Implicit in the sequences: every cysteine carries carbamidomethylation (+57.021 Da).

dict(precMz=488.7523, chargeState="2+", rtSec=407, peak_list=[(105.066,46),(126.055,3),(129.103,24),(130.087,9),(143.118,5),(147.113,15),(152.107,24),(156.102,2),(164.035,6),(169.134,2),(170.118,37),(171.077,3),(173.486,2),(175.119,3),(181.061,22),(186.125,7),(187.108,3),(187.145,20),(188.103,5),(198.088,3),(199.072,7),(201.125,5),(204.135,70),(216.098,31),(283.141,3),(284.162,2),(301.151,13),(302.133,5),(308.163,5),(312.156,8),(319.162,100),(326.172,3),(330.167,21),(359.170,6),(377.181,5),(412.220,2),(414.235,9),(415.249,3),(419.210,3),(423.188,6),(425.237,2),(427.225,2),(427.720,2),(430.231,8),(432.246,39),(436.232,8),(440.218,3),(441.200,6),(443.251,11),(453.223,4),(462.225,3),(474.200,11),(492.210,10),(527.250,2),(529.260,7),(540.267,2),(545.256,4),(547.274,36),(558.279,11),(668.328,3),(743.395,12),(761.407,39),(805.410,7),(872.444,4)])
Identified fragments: [(129.10, "y(1)-H2O"), (130.09, "y(1)-NH3"), (147.11, "y(1)"), (186.13, "y(2)-H2O"), (187.11, "y(2)-NH3"), (188.10, "a(2)"), (198.09, "b(2)-H2O"), (199.07, "b(2)-NH3"), (204.14, "y(2)"), (216.10, "b(2)"), (301.15, "y(3)-H2O"), (302.13, "y(3)-NH3"), (319.16, "y(3)"), (330.17, "int(K[+86.0368]D)"), (412.22, "b(3)-H2O"), (414.24, "y(4)-H2O"), (430.23, "b(3)"), (432.25, "y(4)"), (436.23, "y(7)-H2O++"), (443.25, "int(K[+86.0368]DI)"), (527.25, "b(4)-H2O"), (529.26, "y(5)-H2O"), (545.26, "b(4)"), (547.27, "y(5)"), (558.28, "int(K[+86.0368]DID)"), (743.40, "y(6)-H2O"), (761.41, "y(6)"), (872.44, "y(7)-NH3")]
Top candidate: SQK[+86.0368]DIDGK
Confidence: 90%
Molecular formula: C40H69N11O17; Calculated monoisotopic mass: 975.4873 Da; Backbone bonds with an ion: 6 of 7; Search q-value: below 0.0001; Residues the ladder does not order: S1-Q2

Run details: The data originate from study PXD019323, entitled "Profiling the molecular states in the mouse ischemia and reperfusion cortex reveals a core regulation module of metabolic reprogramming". Material from Mus musculus was analysed. Proteins were subjected to digestion with trypsin. Note that the data were acquired on Q Exactive Plus with HCD fragmentation.